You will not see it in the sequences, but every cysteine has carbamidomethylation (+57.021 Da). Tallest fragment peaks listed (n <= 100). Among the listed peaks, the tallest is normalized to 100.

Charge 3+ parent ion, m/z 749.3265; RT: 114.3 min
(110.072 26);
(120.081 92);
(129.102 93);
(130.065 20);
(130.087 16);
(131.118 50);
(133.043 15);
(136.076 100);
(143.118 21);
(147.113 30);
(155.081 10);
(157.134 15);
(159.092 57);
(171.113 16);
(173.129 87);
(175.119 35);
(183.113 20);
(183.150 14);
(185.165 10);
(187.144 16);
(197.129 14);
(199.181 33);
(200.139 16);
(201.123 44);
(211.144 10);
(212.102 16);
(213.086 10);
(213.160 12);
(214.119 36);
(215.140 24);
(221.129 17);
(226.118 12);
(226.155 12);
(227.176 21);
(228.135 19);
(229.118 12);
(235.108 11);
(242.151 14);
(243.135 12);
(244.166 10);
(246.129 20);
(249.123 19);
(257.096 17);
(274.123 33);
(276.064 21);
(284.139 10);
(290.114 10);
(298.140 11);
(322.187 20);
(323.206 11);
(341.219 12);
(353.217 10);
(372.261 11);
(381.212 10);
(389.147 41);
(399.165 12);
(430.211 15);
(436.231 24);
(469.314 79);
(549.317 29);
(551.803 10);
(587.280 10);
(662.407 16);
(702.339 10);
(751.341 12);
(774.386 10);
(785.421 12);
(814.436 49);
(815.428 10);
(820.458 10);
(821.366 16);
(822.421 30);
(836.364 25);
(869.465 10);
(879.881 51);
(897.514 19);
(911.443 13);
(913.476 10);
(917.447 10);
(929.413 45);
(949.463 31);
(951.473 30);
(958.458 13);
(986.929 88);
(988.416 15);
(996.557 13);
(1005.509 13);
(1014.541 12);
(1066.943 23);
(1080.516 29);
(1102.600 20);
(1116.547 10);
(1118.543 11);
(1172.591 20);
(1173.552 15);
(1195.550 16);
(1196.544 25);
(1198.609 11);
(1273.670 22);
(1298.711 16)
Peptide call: LCDVSGNPWDEECLLNFR with a sodium ion in place of a proton (+21.982 Da) (unlocalised), 0.90
Source protein: Uncharacterized protein (GEV33_013483, A0A8J6H768) | Position in protein: 440-457 | Neutral mass: 2244.958 Da
Peak identities:
* 120.081 = imm(F)
* 133.043 = imm(C(cam))
* 159.092 = imm(W)
* 175.119 = y1
* 246.129 = a2
* 274.123 = b2
* 322.187 = y2
* 341.219 = int LLN
* 389.147 = b3
* 436.231 = y3
* 549.317 = y4
* 836.364 = y13^2
* 879.881 = y14^2
* 929.413 = y15^2
* 951.473 = y7
* 986.929 = y16^2
* 1066.943 = y17^2
* 1080.516 = y8

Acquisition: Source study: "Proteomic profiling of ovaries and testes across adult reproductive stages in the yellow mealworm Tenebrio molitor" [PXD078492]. The origin of the sample is Tenebrio molitor. The sample: material: ovary; time: 1 days post-eclosion. Enzymatic digestion was performed using trypsin. Recorded with HCD fragmentation (instrument: Q Exactive HF).